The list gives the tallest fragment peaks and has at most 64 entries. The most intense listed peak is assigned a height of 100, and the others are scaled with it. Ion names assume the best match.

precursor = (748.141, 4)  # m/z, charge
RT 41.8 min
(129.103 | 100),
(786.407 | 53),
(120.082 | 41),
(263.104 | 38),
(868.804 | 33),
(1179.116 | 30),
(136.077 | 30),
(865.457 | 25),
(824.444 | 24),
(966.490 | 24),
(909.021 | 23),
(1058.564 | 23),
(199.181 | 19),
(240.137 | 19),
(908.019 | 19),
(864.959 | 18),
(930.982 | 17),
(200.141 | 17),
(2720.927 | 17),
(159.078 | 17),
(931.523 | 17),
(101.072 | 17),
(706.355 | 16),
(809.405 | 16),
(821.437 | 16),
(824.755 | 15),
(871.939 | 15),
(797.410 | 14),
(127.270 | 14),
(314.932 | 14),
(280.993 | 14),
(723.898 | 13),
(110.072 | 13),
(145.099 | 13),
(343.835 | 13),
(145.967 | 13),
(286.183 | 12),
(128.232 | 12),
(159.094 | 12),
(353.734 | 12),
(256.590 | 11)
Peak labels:
mz,ion
930.982,y15++
966.490,y16++ +A
1179.116,y20++
786.407,y20+++
263.104,b2+ +FD
1058.564,b10+
129.103,y1-H2O+
286.183,y2-NH3+
101.072,imm Q
120.082,imm F
159.094,imm W
Possible sequences: {"FDVSALPTQVAGEVKDFQPENWLDRK": "about even"}
Precursor neutral mass: 2988.535 Da

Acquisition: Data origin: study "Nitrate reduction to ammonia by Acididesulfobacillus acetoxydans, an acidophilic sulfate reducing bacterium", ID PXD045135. Taxon: Acididesulfobacillus acetoxydans. Digestion protease: trypsin. MS/MS on Orbitrap Exploris 480, fragmentation by HCD.